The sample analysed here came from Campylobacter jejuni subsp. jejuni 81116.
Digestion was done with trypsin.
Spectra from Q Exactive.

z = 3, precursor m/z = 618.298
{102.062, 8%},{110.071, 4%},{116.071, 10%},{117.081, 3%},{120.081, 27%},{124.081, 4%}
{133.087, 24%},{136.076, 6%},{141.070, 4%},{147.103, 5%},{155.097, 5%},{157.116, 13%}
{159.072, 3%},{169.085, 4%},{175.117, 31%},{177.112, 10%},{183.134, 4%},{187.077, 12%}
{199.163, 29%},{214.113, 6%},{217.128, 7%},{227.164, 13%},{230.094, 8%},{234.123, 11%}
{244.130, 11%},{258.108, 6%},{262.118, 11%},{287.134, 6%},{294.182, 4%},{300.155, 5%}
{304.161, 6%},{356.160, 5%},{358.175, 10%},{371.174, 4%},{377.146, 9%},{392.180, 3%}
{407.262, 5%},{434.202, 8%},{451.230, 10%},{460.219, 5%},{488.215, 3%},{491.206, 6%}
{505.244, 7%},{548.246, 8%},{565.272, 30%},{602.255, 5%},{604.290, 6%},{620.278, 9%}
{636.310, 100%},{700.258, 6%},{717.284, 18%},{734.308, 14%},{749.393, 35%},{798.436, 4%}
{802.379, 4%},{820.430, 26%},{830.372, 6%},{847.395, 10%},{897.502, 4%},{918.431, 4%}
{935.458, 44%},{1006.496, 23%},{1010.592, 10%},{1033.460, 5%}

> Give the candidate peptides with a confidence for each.
SGVNFDNIADAIANFER, probability 99%

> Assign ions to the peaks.
y(5) = 636.310 | y(8) = 935.458 | y(6) = 749.393 | y(1) = 175.117 | y(4) = 565.272 | Imm-F = 120.081 | y(7) = 820.430 | y(9) = 1006.496 | b(7)-NH3 = 717.284 | b(7) = 734.308 | NF-CO internal = 234.123 | NF internal = 262.118 | b(3) = 244.130 | b(8) = 847.395 | y(3) = 451.230 | b(4) = 358.175 | NFD internal = 377.146 | y(4)-NH3 = 548.246 | y(3)-NH3 = 434.202 | b(5) = 505.244 | b(8)-NH3 = 830.372 | y(2)-NH3 = 287.134 | ADA internal = 258.108 | y(2) = 304.161 | IAD internal = 300.155 | b(6)-H2O = 602.255 | b(10) = 1033.460 | b(9) = 918.431 | b(5)-NH3 = 488.215